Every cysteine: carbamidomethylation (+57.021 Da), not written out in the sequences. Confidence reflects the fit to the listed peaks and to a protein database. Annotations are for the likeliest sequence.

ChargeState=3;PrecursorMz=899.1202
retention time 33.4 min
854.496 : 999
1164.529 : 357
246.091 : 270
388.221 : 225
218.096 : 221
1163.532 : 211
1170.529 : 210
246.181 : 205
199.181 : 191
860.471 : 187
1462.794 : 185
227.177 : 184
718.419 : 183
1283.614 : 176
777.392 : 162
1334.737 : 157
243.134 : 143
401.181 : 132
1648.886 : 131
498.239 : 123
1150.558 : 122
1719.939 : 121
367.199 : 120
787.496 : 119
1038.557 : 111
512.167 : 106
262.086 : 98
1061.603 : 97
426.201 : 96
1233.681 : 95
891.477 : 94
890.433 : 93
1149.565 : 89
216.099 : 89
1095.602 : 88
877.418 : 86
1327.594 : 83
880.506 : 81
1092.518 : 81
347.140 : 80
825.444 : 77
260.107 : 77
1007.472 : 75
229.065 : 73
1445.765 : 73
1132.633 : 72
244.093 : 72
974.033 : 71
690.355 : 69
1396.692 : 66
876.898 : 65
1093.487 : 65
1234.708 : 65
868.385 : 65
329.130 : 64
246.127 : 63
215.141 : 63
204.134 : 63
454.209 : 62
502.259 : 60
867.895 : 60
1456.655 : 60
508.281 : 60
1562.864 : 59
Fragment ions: 246.18 [y2 +VK], 508.28 [y4 +FD], 718.42 [y6 +PI], 1061.60 [y9 +TNK], 1132.63 [y10 +A], 1233.68 [y11 +T], 1334.74 [y12 +T], 1462.79 [y13 +Q], 1648.89 [y15 +SV], 1719.94 [y16 +A], 860.47 [y16(2+)], 974.03 [y18(2+) +NI], 1038.56 [y19(2+) +E], 246.09 [b2 +NM], 347.14 [b3 +T], 246.13 [y4-NH3(2+)], 1445.77 [y13-NH3], 229.07 [b2-NH3], 329.13 [b3-H2O], 218.10 [a2]
ID: NMTCIENIASVQTTATNKPIFDVK
Match confidence: 99%
Formula: C115H191N31O39S2
Mass error: +1.1 ppm
Intensity explained: 31%
Backbone bonds with an ion: 14 of 23
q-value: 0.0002
Measured neutral mass: 2694.339 Da
Order not fixed by the main ion series: N1-M2, C4-I5, N7-I8, S10-V11, T16-K18, P19-I20, F21-D22, V23-K24

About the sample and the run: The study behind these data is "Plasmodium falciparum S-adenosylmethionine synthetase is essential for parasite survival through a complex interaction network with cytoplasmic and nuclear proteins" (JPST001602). Enzyme: trypsin. Which fragmentation method? HCD.